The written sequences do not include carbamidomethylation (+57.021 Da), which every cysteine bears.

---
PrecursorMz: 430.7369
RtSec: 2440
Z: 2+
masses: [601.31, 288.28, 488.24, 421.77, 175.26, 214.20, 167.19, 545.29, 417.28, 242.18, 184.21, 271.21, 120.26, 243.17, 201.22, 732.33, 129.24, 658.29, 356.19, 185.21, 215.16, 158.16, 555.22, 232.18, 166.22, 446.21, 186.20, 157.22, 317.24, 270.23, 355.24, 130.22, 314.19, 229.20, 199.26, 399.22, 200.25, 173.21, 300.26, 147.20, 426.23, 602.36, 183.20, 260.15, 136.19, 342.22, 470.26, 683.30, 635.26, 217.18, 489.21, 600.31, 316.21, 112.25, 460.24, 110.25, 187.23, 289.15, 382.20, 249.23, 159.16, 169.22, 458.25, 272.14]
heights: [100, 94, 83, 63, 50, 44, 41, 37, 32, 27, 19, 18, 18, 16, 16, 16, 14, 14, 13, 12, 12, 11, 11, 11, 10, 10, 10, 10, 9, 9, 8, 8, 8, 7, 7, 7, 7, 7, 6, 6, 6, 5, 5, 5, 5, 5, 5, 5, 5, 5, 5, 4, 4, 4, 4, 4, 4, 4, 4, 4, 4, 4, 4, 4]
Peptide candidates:
- QMLAELR (confidence 0.99)
PTMs: none
Monoisotopic mass: 859.4586 Da
Mass error: +0.8 ppm
Backbone bonds with an ion: 6 of 6
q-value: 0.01
Marked peaks: 601.31 (y5), 288.28 (y2), 488.24 (y4), 421.77 (p-H2O^2), 175.26 (y1), 417.28 (y3), 242.18 (b2-H2O), 271.21 (y2-NH3), 732.33 (y6), 356.19 (b3-NH3), 158.16 (y1-NH3), 555.22 (b5-H2O), 232.18 (a2), 157.22 (y1-H2O), 270.23 (y2-H2O), 355.24 (b3-H2O), 399.22 (y3-H2O), 426.23 (b4-H2O), 602.36 (y5+i), 260.15 (b2), 470.26 (y4-H2O), 489.21 (y4+i)

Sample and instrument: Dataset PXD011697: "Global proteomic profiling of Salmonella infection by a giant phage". Biological source: Salmonella phage SPN3US. Recorded for this sample: material: cells; medium: M9CA medium with glucose. Cleaved with trypsin. Instrument for these spectra: Orbitrap Fusion Lumos. Fragments were measured at unit resolution, so match them within 0.5 m/z.